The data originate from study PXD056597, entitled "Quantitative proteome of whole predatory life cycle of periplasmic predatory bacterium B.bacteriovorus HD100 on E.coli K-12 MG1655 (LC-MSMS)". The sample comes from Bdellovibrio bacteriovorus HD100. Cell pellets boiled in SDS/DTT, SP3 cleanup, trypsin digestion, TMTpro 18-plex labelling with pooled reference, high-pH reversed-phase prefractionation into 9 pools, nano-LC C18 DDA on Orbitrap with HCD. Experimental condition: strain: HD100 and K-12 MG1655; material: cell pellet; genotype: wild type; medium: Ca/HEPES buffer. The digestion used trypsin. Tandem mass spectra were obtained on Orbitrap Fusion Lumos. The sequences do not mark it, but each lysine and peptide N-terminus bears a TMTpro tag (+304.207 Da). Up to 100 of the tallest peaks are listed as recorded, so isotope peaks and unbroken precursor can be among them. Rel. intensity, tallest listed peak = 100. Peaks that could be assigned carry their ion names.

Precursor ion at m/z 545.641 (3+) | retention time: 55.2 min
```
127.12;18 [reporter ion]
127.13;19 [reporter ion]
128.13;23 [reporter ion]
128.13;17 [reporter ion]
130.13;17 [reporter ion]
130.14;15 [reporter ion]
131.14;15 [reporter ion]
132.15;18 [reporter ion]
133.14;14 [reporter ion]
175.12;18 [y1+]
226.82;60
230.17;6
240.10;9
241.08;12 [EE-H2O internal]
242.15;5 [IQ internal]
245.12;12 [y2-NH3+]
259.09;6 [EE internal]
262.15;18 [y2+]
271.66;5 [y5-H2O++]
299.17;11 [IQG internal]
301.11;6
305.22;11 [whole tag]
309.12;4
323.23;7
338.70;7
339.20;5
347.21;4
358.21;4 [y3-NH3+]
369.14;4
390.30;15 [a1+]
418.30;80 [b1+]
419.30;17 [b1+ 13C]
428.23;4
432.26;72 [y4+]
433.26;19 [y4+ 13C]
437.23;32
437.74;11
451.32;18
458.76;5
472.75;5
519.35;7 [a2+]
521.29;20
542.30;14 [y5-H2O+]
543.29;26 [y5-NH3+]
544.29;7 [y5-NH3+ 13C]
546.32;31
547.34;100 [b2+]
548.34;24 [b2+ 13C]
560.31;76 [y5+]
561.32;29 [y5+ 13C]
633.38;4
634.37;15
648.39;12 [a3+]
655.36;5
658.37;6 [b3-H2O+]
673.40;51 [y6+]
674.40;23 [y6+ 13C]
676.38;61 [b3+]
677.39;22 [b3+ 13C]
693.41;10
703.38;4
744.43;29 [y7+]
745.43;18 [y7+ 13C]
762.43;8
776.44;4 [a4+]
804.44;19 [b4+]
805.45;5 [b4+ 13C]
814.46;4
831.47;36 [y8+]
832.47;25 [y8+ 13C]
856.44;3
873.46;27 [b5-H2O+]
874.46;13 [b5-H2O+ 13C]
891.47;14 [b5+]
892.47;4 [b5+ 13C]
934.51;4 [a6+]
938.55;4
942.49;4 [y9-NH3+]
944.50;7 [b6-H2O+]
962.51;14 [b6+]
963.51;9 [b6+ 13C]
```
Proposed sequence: IEEQSAIQGISR
Confidence in the match: 99%
Modified residues: only the fixed ones; Monoisotopic mass: 1633.8960 Da; From protein: Acriflavin resistance protein (acrD, Q6MNU1); Taxon: Bdellovibrio bacteriovorus; Order not shown by the fragments: G9-I10